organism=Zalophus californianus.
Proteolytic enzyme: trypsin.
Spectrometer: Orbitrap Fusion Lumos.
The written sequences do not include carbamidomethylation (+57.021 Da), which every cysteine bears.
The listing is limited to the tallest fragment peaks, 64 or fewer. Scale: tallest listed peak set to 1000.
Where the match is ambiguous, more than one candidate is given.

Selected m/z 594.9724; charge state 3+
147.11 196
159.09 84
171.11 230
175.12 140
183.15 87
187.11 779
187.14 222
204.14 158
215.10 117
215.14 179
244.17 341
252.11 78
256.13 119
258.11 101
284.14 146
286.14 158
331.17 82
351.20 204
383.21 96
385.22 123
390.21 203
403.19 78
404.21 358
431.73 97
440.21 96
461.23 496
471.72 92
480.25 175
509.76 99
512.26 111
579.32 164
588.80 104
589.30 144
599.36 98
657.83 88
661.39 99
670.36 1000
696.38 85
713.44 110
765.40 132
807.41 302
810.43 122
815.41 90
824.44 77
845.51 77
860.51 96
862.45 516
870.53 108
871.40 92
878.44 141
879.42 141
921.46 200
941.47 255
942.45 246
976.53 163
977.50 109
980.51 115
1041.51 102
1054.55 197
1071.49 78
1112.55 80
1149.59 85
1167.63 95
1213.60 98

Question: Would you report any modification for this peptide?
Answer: No.

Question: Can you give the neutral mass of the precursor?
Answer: Taking the proton mass 1.00728 off the m/z and then multiplying by 3 gives 1781.895 Da.

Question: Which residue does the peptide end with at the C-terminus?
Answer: Lysine, K.

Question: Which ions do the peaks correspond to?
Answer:
y(1) +K: 147.11
y(2) +G: 204.14
y(3) +F: 351.20
y(4) +E: 480.25
y(5) +V: 579.32
y(6) +W: 765.40
y(7) +P: 862.45
y(7)^2: 431.73
b(3) +RLD: 385.22
b(6) +GID: 670.36
b(7) +H: 807.41
b(7)^2: 404.21
b(8) +N: 921.46
b(8)^2: 461.23
b(9)^2 +P: 509.76
y(2)-17: 187.11
prec-17^3: 589.30
internal GI: 171.11
internal HN: 252.11
internal PW: 284.14
internal LDG: 286.14
internal PWV: 383.21
internal PWVE: 512.26
imm W: 159.09

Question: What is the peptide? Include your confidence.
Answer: RLDGIDHNPWVEFGK
ID confidence: 99%
Lower-ranked matches: nothing close

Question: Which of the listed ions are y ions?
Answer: y1, y2, y3, y4, y5, y6 and y7.

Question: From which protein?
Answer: Kynurenine--oxoglutarate transaminase 1 (KYAT1, A0A6J2EZ51), residues 43 to 57.